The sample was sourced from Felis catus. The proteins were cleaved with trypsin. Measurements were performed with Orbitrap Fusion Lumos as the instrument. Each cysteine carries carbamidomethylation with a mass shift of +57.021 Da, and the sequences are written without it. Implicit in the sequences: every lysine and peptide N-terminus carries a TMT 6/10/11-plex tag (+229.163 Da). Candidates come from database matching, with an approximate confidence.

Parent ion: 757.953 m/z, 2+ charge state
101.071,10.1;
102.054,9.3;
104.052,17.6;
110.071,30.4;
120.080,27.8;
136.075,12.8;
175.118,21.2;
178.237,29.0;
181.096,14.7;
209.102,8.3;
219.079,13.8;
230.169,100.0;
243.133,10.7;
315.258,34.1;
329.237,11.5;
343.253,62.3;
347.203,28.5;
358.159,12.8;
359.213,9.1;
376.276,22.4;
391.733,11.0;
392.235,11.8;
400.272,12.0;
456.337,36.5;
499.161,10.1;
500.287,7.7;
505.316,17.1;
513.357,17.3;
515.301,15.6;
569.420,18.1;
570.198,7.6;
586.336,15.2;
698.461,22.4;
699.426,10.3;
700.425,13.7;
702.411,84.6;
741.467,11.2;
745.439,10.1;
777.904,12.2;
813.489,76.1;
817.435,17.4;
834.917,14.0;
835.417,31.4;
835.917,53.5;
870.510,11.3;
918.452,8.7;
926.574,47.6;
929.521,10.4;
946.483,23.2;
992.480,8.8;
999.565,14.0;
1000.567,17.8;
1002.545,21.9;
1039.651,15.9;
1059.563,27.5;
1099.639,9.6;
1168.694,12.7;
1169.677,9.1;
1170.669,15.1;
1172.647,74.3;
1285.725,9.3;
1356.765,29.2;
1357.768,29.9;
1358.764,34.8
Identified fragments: y_1 +R = 175.118; y_3 +AT = 347.203; y_6 +LLE = 702.411; y_7 +D = 817.435; y_8 +E = 946.483; y_9 +I = 1059.563; y_10 +I = 1172.647; b_1 +I = 343.253; b_2 +I = 456.337; b_3 +I = 569.420; b_4 +E = 698.461; b_5 +D = 813.489; b_6 +L = 926.574; b_7 +L = 1039.651; b_8 +E = 1168.694; a_1 = 315.258; IE internal = 243.133; IED internal = 358.159; immonium E = 102.054; whole tag = 230.169
Rank 1: IIIEDLLEATR - 99%
Mods: only the fixed ones
Chemical formula: C65[13C]4H120N15[15N]O21
Backbone bonds with an ion: 9 of 10
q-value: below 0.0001
From protein: TOG domain-containing protein (GCN1, A0ABI7ZU50)
Location: 2195-2205
Precursor neutral mass: 1513.891 Da
Order not fixed by the main ion series: A9-T10